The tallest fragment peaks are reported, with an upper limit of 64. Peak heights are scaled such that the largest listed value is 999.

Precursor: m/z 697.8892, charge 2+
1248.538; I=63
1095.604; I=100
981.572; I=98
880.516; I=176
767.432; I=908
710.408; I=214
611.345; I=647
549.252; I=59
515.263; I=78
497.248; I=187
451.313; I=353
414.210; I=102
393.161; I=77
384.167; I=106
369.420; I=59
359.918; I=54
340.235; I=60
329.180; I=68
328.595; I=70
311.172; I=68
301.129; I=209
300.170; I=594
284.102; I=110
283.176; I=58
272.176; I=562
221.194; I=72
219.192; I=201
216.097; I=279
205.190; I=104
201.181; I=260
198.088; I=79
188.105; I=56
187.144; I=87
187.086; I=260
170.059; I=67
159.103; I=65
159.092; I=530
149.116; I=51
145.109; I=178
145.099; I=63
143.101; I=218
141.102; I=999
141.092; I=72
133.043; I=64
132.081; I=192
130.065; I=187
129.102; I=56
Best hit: LWNTLGVC[+57.0215]K[+304.2054]
Reliability: confident, 99%
Modified residues: carbamidomethylation on C8 and an iTRAQ 8-plex tag on K9
Monoisotopic mass: 1393.7695 Da
Precursor mass error: -4.0 ppm
Share of listed intensity explained: 56%
Bond coverage: 7 of 8
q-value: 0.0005
Precursor neutral mass: 1393.764 Da
Order not fixed by the main ion series: L1-W2
Interpreted peaks:
  133.043 imm C(cam)
  159.092 imm W
  216.097 internal NT
  272.176 a2
  300.170 b2
  301.129 internal WN
  329.180 internal NTL
  414.210 b3
  451.313 y1
  497.248 b4-H2O
  515.263 b4
  611.345 y2
  710.408 y3
  767.432 y4
  880.516 y5
  981.572 y6
  1095.604 y7

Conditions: Proteolysis was carried out with trypsin. Mass spectrometer used: Q Exactive.